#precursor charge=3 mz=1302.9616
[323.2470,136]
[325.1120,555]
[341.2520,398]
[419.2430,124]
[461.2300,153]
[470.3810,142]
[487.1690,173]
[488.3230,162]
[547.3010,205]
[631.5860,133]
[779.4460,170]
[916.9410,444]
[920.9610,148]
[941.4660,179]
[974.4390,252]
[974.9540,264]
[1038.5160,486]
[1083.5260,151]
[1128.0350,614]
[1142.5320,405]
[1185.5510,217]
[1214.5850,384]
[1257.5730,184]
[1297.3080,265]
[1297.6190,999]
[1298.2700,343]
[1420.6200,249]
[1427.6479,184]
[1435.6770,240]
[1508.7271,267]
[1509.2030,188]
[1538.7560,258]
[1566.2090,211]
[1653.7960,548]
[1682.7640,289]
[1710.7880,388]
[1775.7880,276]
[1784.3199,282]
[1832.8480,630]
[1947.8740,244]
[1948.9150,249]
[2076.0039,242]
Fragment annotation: 419.24 y(3) +LMR, 547.30 y(4) +Q, 941.47 y(7) +QHE, 1142.53 y(9) +SN, 1257.57 y(10) +D, 1420.62 y(11) +Y, 1832.85 y(15), 916.94 y(15)^2, 1947.87 y(16) +N(+0.98), 974.44 y(16)^2, 1128.04 y(19)^2 +GLH, 341.25 b(3) +KLV, 488.32 b(4) +F, 779.45 b(7) +GSF, 1038.52 b(10) +SGD, 1538.76 b(15), 323.25 b(3)-H2O, 1297.31 prec-NH3^3
Peptide: KLVFGSFSGDATQSLNGLHN(+0.98)GNLKYDSNQHEQLMR [85%]
Mods: deamidation on N20
Formula: C168H260N50O56S
Precursor mass error: -3.2 ppm
Share of listed intensity explained: 43%
Backbone bonds with an ion: 14 of 34
Residues the ladder does not order: K1-V3, G5-F7, S8-D10, A11-L15, G17-H19, G21-K24, S27-N28, Q29-E31, L33-R35

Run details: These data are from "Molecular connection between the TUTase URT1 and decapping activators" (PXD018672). The material is from Arabidopsis thaliana. Proteins were cut into peptides with trypsin.